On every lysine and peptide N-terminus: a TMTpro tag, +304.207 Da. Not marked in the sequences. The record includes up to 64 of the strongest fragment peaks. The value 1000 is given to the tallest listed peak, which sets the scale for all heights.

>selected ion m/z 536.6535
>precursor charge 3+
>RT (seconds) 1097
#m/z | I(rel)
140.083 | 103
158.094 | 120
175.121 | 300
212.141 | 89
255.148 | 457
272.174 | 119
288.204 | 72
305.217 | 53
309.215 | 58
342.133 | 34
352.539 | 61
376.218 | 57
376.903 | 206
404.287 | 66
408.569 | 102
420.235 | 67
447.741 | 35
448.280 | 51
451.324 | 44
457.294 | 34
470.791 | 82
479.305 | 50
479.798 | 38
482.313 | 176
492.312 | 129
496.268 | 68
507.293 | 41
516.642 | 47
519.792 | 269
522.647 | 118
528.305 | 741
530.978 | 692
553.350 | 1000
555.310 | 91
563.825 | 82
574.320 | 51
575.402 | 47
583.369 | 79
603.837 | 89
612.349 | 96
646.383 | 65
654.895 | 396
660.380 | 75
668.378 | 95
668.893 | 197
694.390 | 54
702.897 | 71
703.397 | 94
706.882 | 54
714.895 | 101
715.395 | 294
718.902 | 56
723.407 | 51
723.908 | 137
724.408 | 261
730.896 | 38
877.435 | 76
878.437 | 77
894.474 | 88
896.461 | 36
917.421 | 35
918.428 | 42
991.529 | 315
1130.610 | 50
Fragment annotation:
y1+ +R 175.121
y2+ +P 272.174
y4+ +PL 482.313
y5+ +A 553.350
y6+ +D 668.378
y8+ +PE 894.474
y8++ 447.741
y9+ +P 991.529
y9++ 496.268
y10++ +R 574.320
b2++ +RR 309.215
b5++ +PPE 470.791
b6++ +D 528.305
b7++ +A 563.825
b8++ +P 612.349
b9++ +L 668.893
y1-NH3+ 158.094
y2-NH3+ 255.148
y10-NH3+ 1130.610
b6-NH3++ 519.792
b7-NH3++ 555.310
b8-NH3++ 603.837
b9-NH3++ 660.380
prec-NH3+++ 530.978
internal-PED 342.133
intact tag 305.217
Possible peptides:
  RRPPEDAPLPR [very high]
Mass error: +9.8 ppm | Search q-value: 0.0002 | Source protein: Immunoglobulin-like domain-containing receptor 2 (Ildr2, B5TVM2) | Protein positions: 517-527 | Precursor neutral mass: 1606.939 Da | Residues the ladder does not order: P4-E5

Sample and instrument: This one is from Mus musculus. Neocortex tissue fractions run on short gels, in-gel trypsin digestion, TMT 18-plex labelling, pooling, basic pH reverse phase fractionation, nano C18 LC-MS/MS (90 min gradient) in data-dependent HCD mode on an Orbitrap. Sample details: run type: fraction series; material: neocortex; fraction: basic pH fraction 42. Protease for the digest: trypsin. Fragmentation was carried out by HCD, with Orbitrap Exploris 480 as the instrument.